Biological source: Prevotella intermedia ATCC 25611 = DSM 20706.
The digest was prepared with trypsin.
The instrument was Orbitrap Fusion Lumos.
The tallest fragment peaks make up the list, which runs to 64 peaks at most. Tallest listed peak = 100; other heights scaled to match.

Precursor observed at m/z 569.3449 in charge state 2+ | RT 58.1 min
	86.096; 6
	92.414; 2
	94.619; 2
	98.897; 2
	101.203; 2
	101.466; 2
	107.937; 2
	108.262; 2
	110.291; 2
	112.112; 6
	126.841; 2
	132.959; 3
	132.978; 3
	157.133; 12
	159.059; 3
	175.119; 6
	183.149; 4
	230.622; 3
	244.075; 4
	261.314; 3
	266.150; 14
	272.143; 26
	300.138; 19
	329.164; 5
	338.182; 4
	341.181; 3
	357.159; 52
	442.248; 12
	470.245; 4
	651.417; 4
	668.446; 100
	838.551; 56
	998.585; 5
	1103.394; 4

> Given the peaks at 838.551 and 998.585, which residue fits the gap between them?
The distance between the peaks is 160.034, which fits the residue mass of cysteine (C) with carbamidomethylation, 160.031.

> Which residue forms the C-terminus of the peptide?
Arginine, written R.

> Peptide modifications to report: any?
Yes, record an acetaldehyde adduct on the N-terminus and carbamidomethylation on C2.

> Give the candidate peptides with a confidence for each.
[Delta:H(2)C(2)]-LC[Carbamidomethyl]GLPGLILR
Probability: 0.90

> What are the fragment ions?
175.119 -> y1+, 668.446 -> y6+, 838.551 -> y8+, 998.585 -> y9+, 300.138 -> b2+, 357.159 -> b3+, 470.245 -> b4+, 651.417 -> y6-NH3+, 112.112 -> a1+, 272.143 -> a2+, 329.164 -> a3+, 442.248 -> a4+, 86.096 -> imm L/I